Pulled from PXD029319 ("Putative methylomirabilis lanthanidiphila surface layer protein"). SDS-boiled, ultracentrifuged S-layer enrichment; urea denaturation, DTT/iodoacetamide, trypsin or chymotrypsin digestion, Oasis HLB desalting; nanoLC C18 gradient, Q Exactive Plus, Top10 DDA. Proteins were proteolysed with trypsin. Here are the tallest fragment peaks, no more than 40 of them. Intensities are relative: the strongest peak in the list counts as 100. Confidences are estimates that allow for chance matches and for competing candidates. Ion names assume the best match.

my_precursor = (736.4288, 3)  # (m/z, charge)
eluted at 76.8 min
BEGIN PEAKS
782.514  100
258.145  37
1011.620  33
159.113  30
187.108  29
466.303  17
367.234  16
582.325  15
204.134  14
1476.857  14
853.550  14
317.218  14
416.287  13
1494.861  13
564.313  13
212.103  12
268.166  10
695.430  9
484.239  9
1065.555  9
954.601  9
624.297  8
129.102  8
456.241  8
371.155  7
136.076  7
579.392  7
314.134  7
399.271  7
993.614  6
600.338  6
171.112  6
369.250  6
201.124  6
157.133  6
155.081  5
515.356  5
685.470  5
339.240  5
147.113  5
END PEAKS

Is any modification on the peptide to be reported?
No.

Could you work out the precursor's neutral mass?
(m/z − 1.00728) × 3 = 2206.265 Da.

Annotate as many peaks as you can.
y(1) +K: 147.113
y(2) +G: 204.134
y(3) +I: 317.218
y(3)++: 159.113
y(4) +V: 416.287
y(5) +V: 515.356
y(8) +PGL: 782.514
y(9) +A: 853.550
y(10) +T: 954.601
y(11) +G: 1011.620
y(16): 1494.861
b(2) +SV: 187.108
b(3) +A: 258.145
b(7): 600.338
y(1)-H2O: 129.102
y(11)-H2O: 993.614
b(7)-H2O: 582.325
b(12)-H2O: 1065.555
internal PG: 155.081
internal VA: 171.112
internal PGL: 268.166
internal PTD: 314.134
internal PGLV: 367.234
internal GLVV: 369.250
internal PTDG: 371.155
internal PGLVV: 466.303
internal PTDGI: 484.239

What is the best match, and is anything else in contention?
SVALGTALPTDGIGTAPGLVVIGK - 99%

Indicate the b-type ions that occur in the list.
b2, b3 and b7.

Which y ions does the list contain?
y1, y2, y3, y4, y5, y8, y9, y10, y11 and y16.